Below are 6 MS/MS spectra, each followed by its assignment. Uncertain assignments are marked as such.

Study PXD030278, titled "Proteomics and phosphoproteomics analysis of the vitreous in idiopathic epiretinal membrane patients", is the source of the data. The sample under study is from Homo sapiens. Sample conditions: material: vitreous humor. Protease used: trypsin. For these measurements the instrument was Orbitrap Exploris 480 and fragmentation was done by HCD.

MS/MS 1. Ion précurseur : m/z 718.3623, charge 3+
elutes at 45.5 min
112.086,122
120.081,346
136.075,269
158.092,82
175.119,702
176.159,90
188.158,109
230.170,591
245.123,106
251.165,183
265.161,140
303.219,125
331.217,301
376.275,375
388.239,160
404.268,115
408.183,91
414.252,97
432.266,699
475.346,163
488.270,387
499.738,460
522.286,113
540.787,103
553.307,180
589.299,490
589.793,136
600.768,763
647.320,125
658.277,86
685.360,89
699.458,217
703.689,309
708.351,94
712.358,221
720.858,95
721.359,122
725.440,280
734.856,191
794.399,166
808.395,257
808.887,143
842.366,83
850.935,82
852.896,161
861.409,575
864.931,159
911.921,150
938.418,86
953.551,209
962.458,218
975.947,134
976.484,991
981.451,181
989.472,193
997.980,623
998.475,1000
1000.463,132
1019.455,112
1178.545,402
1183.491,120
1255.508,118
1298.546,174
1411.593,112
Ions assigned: -
Peptide call: not identified

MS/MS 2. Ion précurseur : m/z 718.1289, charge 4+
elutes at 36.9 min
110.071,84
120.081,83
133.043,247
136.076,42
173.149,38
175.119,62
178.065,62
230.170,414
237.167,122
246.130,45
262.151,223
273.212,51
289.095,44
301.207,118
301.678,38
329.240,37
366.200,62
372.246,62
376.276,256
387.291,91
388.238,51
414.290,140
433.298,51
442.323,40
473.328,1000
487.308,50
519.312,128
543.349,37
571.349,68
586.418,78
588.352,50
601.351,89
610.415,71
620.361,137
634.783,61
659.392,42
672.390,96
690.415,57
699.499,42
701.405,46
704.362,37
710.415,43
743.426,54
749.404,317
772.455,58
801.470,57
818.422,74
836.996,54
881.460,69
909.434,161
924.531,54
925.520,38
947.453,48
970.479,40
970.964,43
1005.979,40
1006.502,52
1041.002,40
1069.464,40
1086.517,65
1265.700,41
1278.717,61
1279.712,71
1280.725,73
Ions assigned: 473.328 = y2+, 230.170 = tag ion, 749.404 = b5+, 376.276 = y1+, 133.043 = imm. C(cam), 909.434 = b6+, 620.361 = b4+, 519.312 = b3+, 237.167 = y2++, 301.207 = b1+, 672.390 = AAD(cam)K(tmt) internal, 601.351 = AD(cam)K(tmt) internal, 120.081 = imm. F, 586.418 = y3+, 372.246 = b2+, 801.470 = y10++, 836.996 = y11++, 273.212 = a1+, 289.095 = C(cam)Q internal, 699.499 = y4+, 1069.464 = b7+, 970.479 = b13++
Peptide call: (tmt)-AAFTEC(cam)C(cam)QAAD(cam)K(tmt)AAC(cam)LLPK(tmt)
Confidence in the match: 0.70

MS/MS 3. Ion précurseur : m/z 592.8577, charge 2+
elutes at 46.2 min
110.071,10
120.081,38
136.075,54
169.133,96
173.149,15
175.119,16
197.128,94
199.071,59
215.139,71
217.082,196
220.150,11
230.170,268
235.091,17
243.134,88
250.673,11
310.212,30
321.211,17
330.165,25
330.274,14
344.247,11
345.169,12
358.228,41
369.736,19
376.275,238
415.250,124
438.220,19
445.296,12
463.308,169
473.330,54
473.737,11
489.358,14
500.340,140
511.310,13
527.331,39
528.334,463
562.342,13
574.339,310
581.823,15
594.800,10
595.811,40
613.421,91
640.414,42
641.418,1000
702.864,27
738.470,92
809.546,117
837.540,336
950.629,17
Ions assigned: 641.418 = b4+, 528.334 = b3+, 837.540 = b6+, 230.170 = tag ion, 217.082 = y2-H2O+, 500.340 = a3+, 415.250 = b2+, 809.546 = a6+, 169.133 = PV-CO internal, 197.128 = PV internal, 738.470 = b5+, 613.421 = a4+, 243.134 = LE internal, 215.139 = LE-CO internal, 358.228 = b1+, 310.212 = LPV internal, 330.165 = y3-H2O+, 950.629 = b7+, 235.091 = y2+, 511.310 = b3-NH3+
Peptide call: (tmt)-QGLLPVLES
Confidence in the match: 0.99
Monoisotopic mass: 1183.7015 Da
Precursor mass error: -0.6 ppm
Bond coverage: 7 of 8
Peptide ends: one end was not made by the enzyme

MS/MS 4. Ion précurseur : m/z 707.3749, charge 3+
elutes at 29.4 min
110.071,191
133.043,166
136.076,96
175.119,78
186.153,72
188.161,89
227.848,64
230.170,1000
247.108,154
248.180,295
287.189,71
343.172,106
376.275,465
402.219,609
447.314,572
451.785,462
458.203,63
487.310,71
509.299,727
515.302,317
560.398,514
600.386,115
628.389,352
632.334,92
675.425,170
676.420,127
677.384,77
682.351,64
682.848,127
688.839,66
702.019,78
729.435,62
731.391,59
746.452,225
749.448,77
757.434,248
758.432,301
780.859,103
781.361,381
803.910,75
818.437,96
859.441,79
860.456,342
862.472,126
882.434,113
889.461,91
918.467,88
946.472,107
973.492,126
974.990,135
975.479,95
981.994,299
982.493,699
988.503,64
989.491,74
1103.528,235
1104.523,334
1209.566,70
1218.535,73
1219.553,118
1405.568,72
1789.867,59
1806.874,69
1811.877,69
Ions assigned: 230.170 = tag ion, 509.299 = y7++, 402.219 = b2+, 447.314 = y2+, 560.398 = y3+, 376.275 = y1+, 451.785 = y6++, 628.389 = b4+, 515.302 = b3+, 757.434 = b5+, 1103.528 = b8+, 746.452 = y5+, 675.425 = y4+, 133.043 = imm. C(cam), 343.172 = DRA internal, 780.859 = b12++, 1218.535 = b9+, 287.189 = b1+, 487.310 = a3+, 682.351 = y10++, 988.503 = b7+, 458.203 = ADDR internal, 729.435 = y5-NH3+
Peptide call: (tmt)-GDLLEC(cam)ADDRADLAK(tmt)
Confidence in the match: 0.99
Monoisotopic mass: 2119.0985 Da
Precursor mass error: +2.1 ppm
Bond coverage: 13 of 14
Peptide ends: one end was not made by the enzyme

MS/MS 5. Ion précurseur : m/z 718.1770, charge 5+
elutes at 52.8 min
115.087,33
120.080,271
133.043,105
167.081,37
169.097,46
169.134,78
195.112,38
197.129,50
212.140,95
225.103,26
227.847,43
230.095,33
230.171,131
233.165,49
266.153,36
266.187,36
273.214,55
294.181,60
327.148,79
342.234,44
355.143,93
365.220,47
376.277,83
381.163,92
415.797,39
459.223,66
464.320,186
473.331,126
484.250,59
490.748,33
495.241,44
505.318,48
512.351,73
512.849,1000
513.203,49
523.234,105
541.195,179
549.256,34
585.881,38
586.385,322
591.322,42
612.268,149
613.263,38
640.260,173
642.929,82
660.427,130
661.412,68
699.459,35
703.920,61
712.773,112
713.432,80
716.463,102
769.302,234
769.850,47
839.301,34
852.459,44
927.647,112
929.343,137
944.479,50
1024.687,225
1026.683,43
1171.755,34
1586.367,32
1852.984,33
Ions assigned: 512.849 = y5++, 586.385 = y6++, 120.080 = imm. F, 769.302 = b4+, 1024.687 = y5+, 464.320 = y4++, 541.195 = b2+, 640.260 = b3+, 612.268 = a3+, 929.343 = b5+, 230.171 = tag ion, 473.331 = y2+, 712.773 = y16+++, 927.647 = y4+, 523.234 = PPC(cam)PA internal, 133.043 = imm. C(cam), 716.463 = y8++, 355.143 = C(cam)PP internal, 381.163 = b1+, 376.277 = y1+, 642.929 = y7++, 169.134 = PV-CO internal, 294.181 = PPV internal, 197.129 = PV internal, 513.203 = a2+, 365.220 = APPV internal, 169.097 = PA internal, 342.234 = y5+++, 415.797 = y3++, 195.112 = PP internal, 266.153 = PAP internal, 1171.755 = y6+
Peptide call: (tmt)-C(triox)C(cam)VEC(cam)PPC(cam)PAPPVAGPSVFLFPPK(tmt)PK(tmt)
Confidence in the match: 0.90
Monoisotopic mass: 3585.8465 Da
Precursor mass error: +0.6 ppm
Bond coverage: 14 of 25

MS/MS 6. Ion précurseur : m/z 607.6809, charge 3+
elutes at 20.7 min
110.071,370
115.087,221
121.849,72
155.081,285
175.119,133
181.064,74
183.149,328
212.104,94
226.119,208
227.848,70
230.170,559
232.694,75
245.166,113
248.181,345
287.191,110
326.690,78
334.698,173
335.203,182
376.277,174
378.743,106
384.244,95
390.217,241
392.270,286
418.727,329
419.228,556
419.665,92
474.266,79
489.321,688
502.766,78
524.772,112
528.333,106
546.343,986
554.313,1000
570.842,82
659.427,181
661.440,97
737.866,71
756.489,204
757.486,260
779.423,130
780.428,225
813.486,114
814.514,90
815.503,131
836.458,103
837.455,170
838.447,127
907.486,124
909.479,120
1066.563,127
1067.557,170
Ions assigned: 554.313 = b4+, 546.343 = y3+, 489.321 = y2+, 230.170 = tag ion, 756.489 = y5+, 659.427 = y4+, 376.277 = y1+, 779.423 = b6+, 907.486 = b8+, 245.166 = y2++, 287.191 = b1+, 528.333 = y3-H2O+, 378.743 = y5++, 384.244 = b2+
Peptide call: (tmt)-GPP(ox)GPQGATGPLGP(ox)K(tmt)
Confidence in the match: 0.75